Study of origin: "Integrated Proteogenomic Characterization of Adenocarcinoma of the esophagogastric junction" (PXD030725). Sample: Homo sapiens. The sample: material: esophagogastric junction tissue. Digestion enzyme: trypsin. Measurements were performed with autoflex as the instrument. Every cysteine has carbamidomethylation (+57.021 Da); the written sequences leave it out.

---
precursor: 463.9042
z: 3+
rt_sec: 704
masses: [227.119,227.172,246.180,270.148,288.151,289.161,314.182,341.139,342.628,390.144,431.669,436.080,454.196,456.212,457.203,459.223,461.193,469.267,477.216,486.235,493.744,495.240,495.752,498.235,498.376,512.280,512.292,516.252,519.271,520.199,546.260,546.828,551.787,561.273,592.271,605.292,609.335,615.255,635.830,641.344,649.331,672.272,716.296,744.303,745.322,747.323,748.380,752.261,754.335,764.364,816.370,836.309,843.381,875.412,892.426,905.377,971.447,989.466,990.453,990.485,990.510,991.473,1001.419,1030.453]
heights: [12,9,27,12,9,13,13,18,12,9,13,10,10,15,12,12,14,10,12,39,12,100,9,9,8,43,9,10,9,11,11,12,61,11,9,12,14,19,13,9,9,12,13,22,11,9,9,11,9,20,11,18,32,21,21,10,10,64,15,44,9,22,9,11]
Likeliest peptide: SSIIPQDHHEVK
P(correct): 99%
Formula: C60H96N18O20; Theoretical neutral mass: 1388.7048 Da; Explained intensity: 46%; Backbone bonds with an ion: 7 of 11; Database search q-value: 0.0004; Organism: Homo sapiens; Residues whose order the peaks leave open: S1-I3, H9-E10, V11-K12
Ions assigned: y8^2 = 495.240, y8 = 989.466, y9^2 = 551.787, y4 = 512.280, y8-18^2 = 486.235, y2 = 246.180, int. PQDHHE = 744.303, y7 = 892.426, y7-17 = 875.412, y6 = 764.364, int. PQDHH = 615.255, b6-17 = 609.335, b3-18 = 270.148, y8-18 = 971.447, b3 = 288.151, y5 = 649.331, y6-17 = 747.323